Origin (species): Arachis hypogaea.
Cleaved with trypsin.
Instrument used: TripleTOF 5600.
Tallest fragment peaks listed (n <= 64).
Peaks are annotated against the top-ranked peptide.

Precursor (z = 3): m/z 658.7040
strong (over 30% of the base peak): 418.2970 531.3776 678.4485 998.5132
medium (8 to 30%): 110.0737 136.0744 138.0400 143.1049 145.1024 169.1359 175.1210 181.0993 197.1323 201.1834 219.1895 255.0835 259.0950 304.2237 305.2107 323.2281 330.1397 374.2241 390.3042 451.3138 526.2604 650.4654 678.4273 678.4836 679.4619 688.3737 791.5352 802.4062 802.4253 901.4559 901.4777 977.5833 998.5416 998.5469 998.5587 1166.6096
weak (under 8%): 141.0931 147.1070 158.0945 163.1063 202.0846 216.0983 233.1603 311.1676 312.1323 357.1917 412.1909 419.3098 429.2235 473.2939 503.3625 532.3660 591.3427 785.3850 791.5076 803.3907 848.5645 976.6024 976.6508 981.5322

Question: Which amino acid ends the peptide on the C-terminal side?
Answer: It is arginine (R).

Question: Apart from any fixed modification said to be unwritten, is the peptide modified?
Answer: Yes, this peptide carries an iTRAQ 8-plex tag on the N-terminus.

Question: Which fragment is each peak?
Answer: {"175.1210": "y1+ +R", "688.3737": "y6+", "802.4253": "y7+ +N", "901.4777": "y8+ +V", "998.5416": "y9+ +P", "418.2970": "b1+ +[iTRAQ8plex]-I", "531.3776": "b2+ +I", "678.4485": "b3+ +F", "791.5352": "b4+ +I", "848.5645": "b5+ +G", "976.6024": "b6+ +Q", "158.0945": "y1-NH3+", "357.1917": "y3-NH3+", "785.3850": "y7-NH3+", "1166.6096": "y11-NH3+", "390.3042": "a1+", "650.4654": "a3+", "216.0983": "internal SQ", "312.1323": "internal NSQ-H2O", "330.1397": "internal NSQ", "526.2604": "internal PVNSQ", "305.2107": "intact tag"}

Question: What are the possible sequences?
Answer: [iTRAQ8plex]-IIFIGQPVNSQVAQR
Match probability: 99%
Could also be: nothing close

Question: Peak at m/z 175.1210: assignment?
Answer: The ion observed at m/z 175.1210 is y1+. It represents the last residue (R), charge 1+.